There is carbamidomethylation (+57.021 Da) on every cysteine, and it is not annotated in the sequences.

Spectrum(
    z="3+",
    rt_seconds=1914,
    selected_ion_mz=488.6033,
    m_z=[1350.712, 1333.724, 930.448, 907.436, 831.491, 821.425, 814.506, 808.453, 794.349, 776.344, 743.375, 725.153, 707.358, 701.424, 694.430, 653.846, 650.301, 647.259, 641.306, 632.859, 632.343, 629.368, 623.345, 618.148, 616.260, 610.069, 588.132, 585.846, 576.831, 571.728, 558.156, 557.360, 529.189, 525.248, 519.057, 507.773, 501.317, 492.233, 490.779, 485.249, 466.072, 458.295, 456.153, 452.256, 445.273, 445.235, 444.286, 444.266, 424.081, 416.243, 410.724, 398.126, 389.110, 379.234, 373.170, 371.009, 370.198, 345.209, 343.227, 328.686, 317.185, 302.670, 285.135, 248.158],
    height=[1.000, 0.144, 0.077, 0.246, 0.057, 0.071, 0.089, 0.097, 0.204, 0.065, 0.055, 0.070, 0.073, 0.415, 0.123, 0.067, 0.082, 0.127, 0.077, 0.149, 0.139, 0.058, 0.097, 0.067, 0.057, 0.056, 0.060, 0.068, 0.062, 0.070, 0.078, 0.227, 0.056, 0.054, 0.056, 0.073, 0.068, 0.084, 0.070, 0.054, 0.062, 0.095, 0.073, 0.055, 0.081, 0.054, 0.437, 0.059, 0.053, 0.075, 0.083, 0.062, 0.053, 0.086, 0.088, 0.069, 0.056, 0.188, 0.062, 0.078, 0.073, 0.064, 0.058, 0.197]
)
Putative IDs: {"LSGLDFHHLPVTK": "99%"}
Modified residues: none | Theoretical neutral mass: 1462.7932 Da | Bonds covered: 7 of 12 | From protein: Formyltetrahydrofolate deformylase (purU, A0A0H3CE68) | Protein positions: 128-140 | Protein's organism: Caulobacter vibrioides | Termini: one end was not made by the enzyme | Order not shown by the fragments: G3-F6, P10-V11, T12-K13
Identified fragments:
m/z 1350.712: y12
m/z 444.286: y4
m/z 907.436: b8
m/z 557.360: y5
m/z 248.158: y2
m/z 632.343: y11^2
m/z 694.430: y6
m/z 623.345: y11-H2O^2
m/z 373.170: int SGLD
m/z 416.243: y7^2
m/z 831.491: y7

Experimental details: Sample from Caulobacter vibrioides NA1000. Sample details: strain: NA1000; medium: PYE. The proteins underwent trypsin digestion. Instrument for these spectra: timsTOF Pro.